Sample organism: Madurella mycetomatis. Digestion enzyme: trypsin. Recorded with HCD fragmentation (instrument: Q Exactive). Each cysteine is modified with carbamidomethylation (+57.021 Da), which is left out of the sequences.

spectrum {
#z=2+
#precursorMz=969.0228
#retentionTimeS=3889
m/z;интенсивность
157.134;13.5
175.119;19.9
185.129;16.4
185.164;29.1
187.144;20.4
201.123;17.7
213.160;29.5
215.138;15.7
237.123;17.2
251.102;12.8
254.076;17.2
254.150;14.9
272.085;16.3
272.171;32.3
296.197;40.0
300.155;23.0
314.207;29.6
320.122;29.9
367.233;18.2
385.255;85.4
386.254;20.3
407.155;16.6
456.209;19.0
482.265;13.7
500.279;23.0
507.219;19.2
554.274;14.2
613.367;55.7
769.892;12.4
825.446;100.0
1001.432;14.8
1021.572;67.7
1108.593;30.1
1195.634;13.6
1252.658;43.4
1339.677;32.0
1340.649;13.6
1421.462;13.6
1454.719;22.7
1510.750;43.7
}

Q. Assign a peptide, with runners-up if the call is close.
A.
* IVTLGNSGSSPVPDLDLPR (99%)

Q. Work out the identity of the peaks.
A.
175.119  y1
272.171  y2
385.255  y3
500.279  y4
613.367  y5
825.446  y7
1021.572  y9
1108.593  y10
1195.634  y11
1252.658  y12
1339.677  y13
1510.750  y15
213.160  b2
314.207  b3
482.265  y4-H2O
296.197  b3-H2O
185.164  a2
187.144  int. TL-CO
201.123  int. VT
215.138  int. TL

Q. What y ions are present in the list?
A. y1, y2, y3, y4, y5, y7, y9, y10, y11, y12, y13 and y15.

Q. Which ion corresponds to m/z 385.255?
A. m/z: 385.255 | Ion: y3 | Description: the last 3 residues (LPR), charge 1+

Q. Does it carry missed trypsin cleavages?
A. No, none.

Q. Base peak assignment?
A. m/z 825.446, ion y7, the last 7 residues (PDLDLPR), charge 1+.